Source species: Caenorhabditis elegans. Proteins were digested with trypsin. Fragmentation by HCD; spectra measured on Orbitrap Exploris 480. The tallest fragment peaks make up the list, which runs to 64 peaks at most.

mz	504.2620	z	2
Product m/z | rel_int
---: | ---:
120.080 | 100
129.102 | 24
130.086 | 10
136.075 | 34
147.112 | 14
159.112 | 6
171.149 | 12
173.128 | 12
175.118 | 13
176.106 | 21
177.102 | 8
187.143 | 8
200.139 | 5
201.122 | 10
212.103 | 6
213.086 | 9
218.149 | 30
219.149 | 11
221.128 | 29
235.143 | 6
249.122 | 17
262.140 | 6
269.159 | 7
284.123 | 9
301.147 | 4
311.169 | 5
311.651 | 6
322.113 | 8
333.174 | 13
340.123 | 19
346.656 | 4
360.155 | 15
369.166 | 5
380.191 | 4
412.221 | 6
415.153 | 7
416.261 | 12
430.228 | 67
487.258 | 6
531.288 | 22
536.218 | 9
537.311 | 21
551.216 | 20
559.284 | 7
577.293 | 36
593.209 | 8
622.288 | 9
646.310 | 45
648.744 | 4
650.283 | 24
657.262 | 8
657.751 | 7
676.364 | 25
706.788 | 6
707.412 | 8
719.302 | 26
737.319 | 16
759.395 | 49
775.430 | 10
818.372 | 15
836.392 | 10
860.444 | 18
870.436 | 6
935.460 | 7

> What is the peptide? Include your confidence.
  FTIDDLQR (99%)

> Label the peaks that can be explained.
ion	m/z
immonium F	120.08
y1	175.12
a2	221.13
b2	249.12
y3	416.26
y4	531.29
y5	646.31
y6	759.40
y7	860.44

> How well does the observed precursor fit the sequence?
Expected m/z 504.2615; deviation +1.1 ppm.

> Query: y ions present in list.
y1, y3, y4, y5, y6 and y7.

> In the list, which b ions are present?
b2.

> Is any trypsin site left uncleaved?
No site was missed.